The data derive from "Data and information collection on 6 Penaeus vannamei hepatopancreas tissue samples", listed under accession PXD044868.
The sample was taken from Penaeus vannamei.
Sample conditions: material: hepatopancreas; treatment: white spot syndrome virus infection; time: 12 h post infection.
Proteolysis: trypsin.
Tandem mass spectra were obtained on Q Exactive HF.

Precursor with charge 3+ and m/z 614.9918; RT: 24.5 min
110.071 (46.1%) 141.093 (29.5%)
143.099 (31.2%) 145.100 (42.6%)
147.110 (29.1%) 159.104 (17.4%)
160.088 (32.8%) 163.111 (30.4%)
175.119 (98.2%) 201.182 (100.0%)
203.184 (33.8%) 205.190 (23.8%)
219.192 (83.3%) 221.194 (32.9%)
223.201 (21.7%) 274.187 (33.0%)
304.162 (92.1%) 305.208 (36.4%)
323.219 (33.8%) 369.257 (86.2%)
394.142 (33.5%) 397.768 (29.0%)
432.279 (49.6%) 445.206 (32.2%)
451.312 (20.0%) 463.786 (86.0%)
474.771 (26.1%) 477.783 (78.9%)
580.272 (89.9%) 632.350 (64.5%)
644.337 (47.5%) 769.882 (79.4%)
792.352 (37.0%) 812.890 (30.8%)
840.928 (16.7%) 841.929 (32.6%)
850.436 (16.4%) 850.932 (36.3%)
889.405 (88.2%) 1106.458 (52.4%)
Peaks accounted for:
* 175.12 = y1 +R
* 304.16 = y2 +E
* 580.27 = y4 +FE
* 792.35 = y6 +PD
* 889.41 = y7 +P
* 445.21 = y7^2+
* 1106.46 = y9 +GC(cam)
* 369.26 = b1^2+ +(itraq8)-K(itraq8)
* 397.77 = b2^2+ +G
* 477.78 = b3^2+ +C(cam)
* 632.35 = b6^2+ +PPD
What it could be: {"(itraq8)-K(itraq8)GC(cam)PPDFEER": "high"}
Chemical formula: C66[13C]14H127N21[15N]2O24S
Explained intensity: 40%
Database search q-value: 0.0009
Order taken from the database: P5-D6, F7-E8